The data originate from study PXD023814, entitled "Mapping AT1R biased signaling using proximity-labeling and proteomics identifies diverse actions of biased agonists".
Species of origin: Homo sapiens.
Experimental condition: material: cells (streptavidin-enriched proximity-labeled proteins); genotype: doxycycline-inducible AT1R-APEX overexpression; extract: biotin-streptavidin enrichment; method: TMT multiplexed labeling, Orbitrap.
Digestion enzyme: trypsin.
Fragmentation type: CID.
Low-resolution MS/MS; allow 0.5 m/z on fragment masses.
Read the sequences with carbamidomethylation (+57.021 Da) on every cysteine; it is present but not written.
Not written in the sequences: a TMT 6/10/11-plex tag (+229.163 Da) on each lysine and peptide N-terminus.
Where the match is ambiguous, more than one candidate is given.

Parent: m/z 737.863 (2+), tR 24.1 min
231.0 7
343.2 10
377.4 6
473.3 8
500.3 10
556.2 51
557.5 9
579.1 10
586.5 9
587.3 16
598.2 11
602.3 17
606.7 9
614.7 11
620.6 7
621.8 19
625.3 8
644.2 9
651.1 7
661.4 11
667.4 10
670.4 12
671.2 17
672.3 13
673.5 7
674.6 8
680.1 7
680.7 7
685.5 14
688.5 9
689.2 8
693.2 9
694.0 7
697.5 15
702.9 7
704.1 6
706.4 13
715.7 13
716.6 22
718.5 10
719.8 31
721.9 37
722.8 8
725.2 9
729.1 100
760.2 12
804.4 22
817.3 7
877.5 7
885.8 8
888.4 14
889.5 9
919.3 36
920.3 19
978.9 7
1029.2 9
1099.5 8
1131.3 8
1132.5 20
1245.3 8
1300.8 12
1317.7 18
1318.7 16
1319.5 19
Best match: IMQSDDYFAR 98%
Modifications: only the fixed ones
Intensity explained: 33%
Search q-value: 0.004
Protein: Signal-induced proliferation-associated 1-like protein 2 (SIPA1L2, Q9P2F8)
Organism: Homo sapiens
Order not fixed by the main ion series: M2-Q3, S4-D5, Y7-R10
Fragment matches: b1 at 343.2; y4 at 556.2; b3 at 602.3; a4 at 661.4; y5 at 671.2; p-18^2 at 729.1; b5 at 804.4; b6 at 919.3; b6+i at 920.3; y9 at 1132.5